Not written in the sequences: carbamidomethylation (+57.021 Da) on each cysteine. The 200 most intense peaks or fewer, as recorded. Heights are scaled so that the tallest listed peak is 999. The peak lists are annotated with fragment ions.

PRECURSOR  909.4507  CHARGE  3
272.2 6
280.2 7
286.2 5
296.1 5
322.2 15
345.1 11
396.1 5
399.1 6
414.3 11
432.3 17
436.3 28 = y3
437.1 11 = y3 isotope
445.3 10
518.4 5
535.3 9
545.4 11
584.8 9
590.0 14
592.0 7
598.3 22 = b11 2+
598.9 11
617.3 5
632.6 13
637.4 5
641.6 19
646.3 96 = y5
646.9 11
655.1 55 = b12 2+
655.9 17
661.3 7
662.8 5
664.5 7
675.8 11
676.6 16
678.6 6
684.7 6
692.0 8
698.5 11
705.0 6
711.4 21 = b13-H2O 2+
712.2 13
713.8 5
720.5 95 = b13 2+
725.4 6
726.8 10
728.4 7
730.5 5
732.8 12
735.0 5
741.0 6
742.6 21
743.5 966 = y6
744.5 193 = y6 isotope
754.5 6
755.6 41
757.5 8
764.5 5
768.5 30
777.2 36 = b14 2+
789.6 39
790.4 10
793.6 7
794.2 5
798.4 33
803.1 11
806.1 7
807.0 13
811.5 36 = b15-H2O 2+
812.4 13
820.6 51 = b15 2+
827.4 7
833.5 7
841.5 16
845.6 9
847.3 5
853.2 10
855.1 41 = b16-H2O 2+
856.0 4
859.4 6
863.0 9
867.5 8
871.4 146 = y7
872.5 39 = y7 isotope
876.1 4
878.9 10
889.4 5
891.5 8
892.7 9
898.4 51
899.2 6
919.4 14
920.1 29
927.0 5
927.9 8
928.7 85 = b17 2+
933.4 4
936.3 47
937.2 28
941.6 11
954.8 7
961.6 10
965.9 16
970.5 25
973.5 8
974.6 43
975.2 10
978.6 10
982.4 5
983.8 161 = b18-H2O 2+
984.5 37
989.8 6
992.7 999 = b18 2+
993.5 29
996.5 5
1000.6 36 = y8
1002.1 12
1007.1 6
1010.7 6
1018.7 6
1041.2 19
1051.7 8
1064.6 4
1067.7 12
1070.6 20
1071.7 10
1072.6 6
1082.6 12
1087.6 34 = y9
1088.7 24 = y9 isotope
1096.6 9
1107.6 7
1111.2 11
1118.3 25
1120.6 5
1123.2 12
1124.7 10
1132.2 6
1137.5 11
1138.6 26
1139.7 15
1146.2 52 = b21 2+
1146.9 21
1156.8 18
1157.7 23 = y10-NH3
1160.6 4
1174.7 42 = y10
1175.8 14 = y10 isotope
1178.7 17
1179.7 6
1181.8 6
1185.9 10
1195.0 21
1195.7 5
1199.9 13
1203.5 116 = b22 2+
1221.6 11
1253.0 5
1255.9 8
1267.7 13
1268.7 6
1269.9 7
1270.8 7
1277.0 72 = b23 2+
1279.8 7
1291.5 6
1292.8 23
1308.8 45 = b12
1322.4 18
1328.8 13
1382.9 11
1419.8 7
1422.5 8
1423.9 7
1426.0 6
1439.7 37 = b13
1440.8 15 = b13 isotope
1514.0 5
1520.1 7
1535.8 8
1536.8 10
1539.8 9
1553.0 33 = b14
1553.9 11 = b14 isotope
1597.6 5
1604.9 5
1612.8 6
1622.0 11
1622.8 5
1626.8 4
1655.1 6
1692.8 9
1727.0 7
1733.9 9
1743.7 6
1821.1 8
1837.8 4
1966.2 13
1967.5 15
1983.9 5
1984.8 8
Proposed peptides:
1. QLGMDHALEEALMLSSEQPPLNFR, 99%
Chemical formula: C118H188N32O38S2 | Bond coverage: 12 of 23 | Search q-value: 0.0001 | Taxon: Trypanosoma brucei | Order not fixed by the main ion series: Q1-A11, P20-L21

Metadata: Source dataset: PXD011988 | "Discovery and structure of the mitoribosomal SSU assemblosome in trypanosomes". Taxonomy: Trypanosoma brucei brucei TREU927. Conditions of this sample: strain: TREU927; material: affinity-purified mitoribosomal small subunit assembly intermediate. The digestion used trypsin. Which instrument? LTQ Orbitrap Elite. Expect fragment mass errors of up to 0.5 m/z.